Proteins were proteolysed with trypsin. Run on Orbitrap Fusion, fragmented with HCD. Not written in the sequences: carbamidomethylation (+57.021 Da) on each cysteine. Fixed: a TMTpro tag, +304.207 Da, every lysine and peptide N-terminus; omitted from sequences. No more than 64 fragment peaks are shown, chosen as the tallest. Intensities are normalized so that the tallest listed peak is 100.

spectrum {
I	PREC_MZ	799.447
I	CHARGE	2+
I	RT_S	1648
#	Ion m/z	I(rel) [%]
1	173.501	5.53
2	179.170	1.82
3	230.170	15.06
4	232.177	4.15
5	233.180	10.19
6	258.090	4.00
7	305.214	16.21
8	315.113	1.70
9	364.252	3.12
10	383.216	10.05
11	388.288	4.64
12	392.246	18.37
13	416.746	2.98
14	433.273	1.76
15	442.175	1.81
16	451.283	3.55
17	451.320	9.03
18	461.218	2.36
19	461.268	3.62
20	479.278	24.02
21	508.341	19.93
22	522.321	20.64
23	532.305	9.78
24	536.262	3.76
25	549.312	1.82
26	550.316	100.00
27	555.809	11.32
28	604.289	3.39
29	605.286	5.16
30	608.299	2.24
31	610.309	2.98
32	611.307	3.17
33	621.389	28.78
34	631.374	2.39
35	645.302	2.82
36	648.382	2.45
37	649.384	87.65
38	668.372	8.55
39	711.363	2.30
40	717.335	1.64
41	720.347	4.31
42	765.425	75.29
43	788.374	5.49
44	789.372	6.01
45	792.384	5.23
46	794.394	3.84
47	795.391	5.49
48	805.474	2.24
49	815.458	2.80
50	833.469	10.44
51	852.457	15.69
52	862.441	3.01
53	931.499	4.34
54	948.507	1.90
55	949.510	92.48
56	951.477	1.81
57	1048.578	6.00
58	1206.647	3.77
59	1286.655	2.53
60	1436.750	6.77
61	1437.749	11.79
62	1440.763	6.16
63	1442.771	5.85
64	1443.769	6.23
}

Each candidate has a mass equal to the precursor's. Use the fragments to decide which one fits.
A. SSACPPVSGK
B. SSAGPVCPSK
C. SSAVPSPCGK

C, namely SSAVPSPCGK. The counts of b and y ions that match are 7 for A, 6 for B and 13 for C.

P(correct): 99%
Fragment matches:
  451.320 y1
  508.341 y2
  668.372 y3
  765.425 y4
  852.457 y5
  949.510 y6
  1048.578 y7
  1206.647 y9
  392.246 b1
  479.278 b2
  550.316 b3
  649.384 b4
  833.469 b6
  931.499 y6-H2O
  461.268 b2-H2O
  532.305 b3-H2O
  631.374 b4-H2O
  815.458 b6-H2O
  364.252 a1
  451.283 a2
  522.321 a3
  621.389 a4
  805.474 a6
  258.090 int. PC
  315.113 int. PCG
  442.175 int. PSPC
  305.214 intact tag